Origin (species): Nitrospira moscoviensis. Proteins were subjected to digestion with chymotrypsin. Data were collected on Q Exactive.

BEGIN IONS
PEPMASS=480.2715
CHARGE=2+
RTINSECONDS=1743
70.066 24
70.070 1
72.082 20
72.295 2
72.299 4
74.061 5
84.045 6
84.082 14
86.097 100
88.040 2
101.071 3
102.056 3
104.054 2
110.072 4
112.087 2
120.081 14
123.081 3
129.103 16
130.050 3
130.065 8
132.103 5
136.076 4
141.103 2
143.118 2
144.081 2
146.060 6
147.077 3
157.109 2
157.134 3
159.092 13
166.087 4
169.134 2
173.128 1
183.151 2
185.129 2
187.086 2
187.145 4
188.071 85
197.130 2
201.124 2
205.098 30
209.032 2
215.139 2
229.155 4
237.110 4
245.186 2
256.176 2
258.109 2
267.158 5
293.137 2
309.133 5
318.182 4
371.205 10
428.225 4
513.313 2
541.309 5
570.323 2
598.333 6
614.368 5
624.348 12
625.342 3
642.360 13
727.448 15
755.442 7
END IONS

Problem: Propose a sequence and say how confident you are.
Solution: RVDGLTLW [0.99]

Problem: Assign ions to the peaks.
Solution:
| m/z | ion |
|---|---|
| 72.082 | imm V |
| 74.061 | imm T |
| 86.097 | imm L/I |
| 88.040 | imm D |
| 112.087 | imm R-17 |
| 159.092 | imm W |
| 187.086 | y_1-18 |
| 187.145 | int. LT-28 |
| 197.130 | int. LT-18 |
| 205.098 | y_1 |
| 215.139 | int. LT |
| 256.176 | b_2 |
| 318.182 | y_2 |
| 371.205 | b_3 |
| 428.225 | b_4 |
| 513.313 | a_5 |
| 541.309 | b_5 |
| 624.348 | b_6-18 |
| 642.360 | b_6 |
| 727.448 | a_7 |
| 755.442 | b_7 |